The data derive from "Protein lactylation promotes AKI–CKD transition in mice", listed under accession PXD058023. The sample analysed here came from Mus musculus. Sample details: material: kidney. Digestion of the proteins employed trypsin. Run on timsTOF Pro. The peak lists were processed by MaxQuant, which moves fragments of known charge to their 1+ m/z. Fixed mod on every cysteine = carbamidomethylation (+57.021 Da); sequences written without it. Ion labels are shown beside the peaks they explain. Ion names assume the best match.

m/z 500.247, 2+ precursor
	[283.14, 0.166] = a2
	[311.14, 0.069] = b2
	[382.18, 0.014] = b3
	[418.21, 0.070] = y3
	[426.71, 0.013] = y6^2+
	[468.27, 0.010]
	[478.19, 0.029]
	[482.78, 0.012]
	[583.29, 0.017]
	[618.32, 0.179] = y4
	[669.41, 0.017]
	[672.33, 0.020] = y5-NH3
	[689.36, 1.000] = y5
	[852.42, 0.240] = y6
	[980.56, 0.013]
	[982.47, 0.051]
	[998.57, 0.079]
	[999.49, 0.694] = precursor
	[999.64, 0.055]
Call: FYAK[+72.0211]ENR, probability 0.75
Precursor neutral mass: 998.479 Da